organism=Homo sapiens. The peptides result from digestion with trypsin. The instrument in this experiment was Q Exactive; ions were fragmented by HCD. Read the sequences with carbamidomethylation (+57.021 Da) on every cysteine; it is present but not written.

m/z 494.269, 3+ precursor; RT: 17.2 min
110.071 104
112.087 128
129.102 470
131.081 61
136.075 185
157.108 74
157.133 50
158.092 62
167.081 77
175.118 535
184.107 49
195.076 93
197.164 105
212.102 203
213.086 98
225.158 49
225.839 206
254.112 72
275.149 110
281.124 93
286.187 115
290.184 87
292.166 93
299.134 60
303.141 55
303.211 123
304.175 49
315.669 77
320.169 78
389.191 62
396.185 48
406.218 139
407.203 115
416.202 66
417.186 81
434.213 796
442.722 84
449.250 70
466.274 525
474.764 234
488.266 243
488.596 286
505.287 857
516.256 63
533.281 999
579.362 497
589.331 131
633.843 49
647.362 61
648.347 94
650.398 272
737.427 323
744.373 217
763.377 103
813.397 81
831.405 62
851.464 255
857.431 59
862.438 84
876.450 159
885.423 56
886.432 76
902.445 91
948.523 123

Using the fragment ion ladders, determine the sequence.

For precursor m/z 494.269 and charge 3+: neutral mass 1479.785 Da.

y ladder, starting at 19.018 for water plus a proton, read from the C-terminus:
y1 175.118: +156.100 = R
y2 303.211: +128.093 = K
y3 466.274: +163.063 = Y
y4 579.362: +113.088 = L/I
y5 650.398: +71.036 = A
y6 737.427: +87.029 = S
y7 851.464: +114.037 = N
y8 948.523: +97.059 = P
Subtracting the last y ion from MH+: 532.27 = unidentified residues

b ladder, starting at 1.007 for a proton, read from the N-terminus:
b2 320.169: +319.162 = a gap that could be R + Y
b3 434.213: +114.044 = N
b4 533.281: +99.068 = V
b6 744.373: +211.092 = a gap that could be N + P
b7 831.405: +87.032 = S
b8 902.445: +71.040 = A

These singly charged ions give only part of the sequence: {319.162}NVPNSALYKR. Mass does not tell L from I, so L stands for either.

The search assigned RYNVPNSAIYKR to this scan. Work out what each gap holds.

RY weighs 319.164, for the gap of 319.162.
Total: 1479.795 Da calculated, 1479.785 Da from the precursor.

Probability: 0.99
Assigned peaks: 533.281 b4+ | 505.287 a4+ | 434.213 b3+ | 175.118 y1+ | 466.274 y3+ | 579.362 y4+ | 737.427 y6+ | 488.596 parent-NH3+++ | 650.398 y5+ | 851.464 y7+ | 488.266 parent-H2O+++ | 474.764 y8++ | 744.373 b6+ | 212.102 internal PN | 136.075 imm(Y) | 406.218 a3+ | 112.087 imm(R-NH3) | 948.523 y8+ | 303.211 y2+ | 286.187 y2-NH3+ | 407.203 b7-H2O++ | 281.124 internal PNS-H2O | 292.166 internal YK | 902.445 b8+ | 290.184 y4++ | 442.722 b8-H2O++ | 417.186 b3-NH3+ | 813.397 b7-H2O+ | 320.169 b2+ | 315.669 b5++ | 157.108 y1-H2O+ | 449.250 y3-NH3+ | 416.202 b7++ | 516.256 b4-NH3+ | 158.092 y1-NH3+ | 831.405 b7+ | 299.134 internal PNS | 885.423 b8-NH3+ | 303.141 b2-NH3+ | 184.107 internal PN-CO